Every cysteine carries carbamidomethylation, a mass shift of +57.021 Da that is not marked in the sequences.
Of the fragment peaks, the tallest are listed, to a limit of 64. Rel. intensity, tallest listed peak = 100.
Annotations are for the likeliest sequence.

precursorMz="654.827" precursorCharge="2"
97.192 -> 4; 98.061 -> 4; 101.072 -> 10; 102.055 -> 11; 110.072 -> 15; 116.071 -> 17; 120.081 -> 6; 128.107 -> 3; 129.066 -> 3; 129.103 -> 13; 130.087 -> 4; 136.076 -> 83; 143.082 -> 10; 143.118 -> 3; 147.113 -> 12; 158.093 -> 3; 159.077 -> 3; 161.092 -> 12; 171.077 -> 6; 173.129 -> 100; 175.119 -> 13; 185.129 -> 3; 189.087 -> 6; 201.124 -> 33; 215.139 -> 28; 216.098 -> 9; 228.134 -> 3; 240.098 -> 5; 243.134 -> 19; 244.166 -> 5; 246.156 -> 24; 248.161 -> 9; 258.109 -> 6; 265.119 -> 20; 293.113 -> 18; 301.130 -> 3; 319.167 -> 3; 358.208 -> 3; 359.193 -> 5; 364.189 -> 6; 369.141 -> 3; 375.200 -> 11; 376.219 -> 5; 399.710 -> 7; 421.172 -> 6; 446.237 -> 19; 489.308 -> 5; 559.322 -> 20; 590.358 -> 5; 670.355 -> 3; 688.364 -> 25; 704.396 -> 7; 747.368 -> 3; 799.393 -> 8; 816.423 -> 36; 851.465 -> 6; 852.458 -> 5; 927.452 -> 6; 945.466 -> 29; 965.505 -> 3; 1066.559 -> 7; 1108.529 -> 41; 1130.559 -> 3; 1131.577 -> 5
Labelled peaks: 175.12 = y1 +R; 246.16 = y2 +A; 375.20 = y3 +E; 446.24 = y4 +A; 559.32 = y5 +L; 688.36 = y6 +E; 816.42 = y7 +Q; 945.47 = y8 +E; 1108.53 = y9 +Y; 201.12 = b2 +SI; 364.19 = b3 +Y; 158.09 = y1-NH3; 670.36 = y6-H2O; 799.39 = y7-NH3; 399.71 = y7-H2O 2+; 927.45 = y8-H2O; 173.13 = a2; 185.13 = internal LA; 240.10 = internal EQ-H2O; 258.11 = internal EQ; 265.12 = internal YE-CO; 293.11 = internal YE; 421.17 = internal YEQ; 101.07 = immonium Q; 102.06 = immonium E; 136.08 = immonium Y
Candidates, best first:
1. SIYEQELAEAR (99%)
PTMs: none; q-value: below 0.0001; Precursor neutral mass: 1307.639 Da; Order not shown by the fragments: S1-I2
Probably mixed in: LETNFNTLQTK (2+, m/z 654.85): 147.11 = y1; 243.13 = b2; 248.16 = y2; 376.22 = y3; 489.31 = y4; 704.40 = y6; 851.47 = y7; 965.51 = y8; 1066.56 = y9

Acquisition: The protease here was trypsin. MS instrument: Q Exactive HF.